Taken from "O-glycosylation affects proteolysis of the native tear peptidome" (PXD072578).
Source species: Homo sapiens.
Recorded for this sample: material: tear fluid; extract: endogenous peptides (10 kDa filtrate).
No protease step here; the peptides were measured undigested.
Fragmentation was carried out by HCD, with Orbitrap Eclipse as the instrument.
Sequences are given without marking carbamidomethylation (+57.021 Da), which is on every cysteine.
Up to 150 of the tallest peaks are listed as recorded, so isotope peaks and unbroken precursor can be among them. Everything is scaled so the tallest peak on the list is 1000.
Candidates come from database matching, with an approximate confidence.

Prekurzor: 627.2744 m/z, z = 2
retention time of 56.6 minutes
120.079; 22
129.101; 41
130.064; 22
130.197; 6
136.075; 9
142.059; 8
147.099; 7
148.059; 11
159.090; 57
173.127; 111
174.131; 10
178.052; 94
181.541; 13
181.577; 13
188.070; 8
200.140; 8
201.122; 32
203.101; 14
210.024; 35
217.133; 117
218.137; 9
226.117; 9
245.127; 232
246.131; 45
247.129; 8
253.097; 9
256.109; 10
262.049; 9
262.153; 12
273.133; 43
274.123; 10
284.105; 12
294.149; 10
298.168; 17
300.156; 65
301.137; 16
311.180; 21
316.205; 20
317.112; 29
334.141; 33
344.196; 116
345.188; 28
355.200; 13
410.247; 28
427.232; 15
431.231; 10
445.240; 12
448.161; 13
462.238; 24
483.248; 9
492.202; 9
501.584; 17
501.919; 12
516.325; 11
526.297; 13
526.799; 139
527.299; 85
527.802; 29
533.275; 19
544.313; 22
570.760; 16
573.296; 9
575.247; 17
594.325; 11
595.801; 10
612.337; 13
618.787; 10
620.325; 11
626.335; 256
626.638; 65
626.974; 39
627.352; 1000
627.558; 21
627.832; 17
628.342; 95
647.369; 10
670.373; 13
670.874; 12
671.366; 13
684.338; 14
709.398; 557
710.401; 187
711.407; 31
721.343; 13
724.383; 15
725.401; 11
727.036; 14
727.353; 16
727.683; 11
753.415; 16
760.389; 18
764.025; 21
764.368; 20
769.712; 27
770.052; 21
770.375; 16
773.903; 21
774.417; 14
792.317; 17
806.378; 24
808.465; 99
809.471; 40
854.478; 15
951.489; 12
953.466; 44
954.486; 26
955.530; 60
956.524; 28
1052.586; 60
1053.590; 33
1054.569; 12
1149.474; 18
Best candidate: NWM(ox)CLAKWE
Certainty: 90%
PTMs: oxidation on M3 | Formula: C56H80N14O15S2 | Precursor error: -2.1 ppm | Bond coverage: 5 of 8 | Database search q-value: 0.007 | From protein: Lysozyme C (LYZ, P61626) | Protein positions: 45-53 | Observed mass: 1252.534 Da | Residues whose order the peaks leave open: N1-M3, C4-L5
Ions assigned:
148.059  y1
159.090  imm(W)
273.133  a2
284.105  b2-NH3
334.141  y2
448.161  b3
462.238  y3
533.275  y4
792.317  b6
806.378  y6
Probably co-isolated: SLPFVPGRVPPS (2+), giving b2 201.122, y2 203.101, y3 300.156, b5 544.313, y7 709.398, y8 808.465, y10 1052.586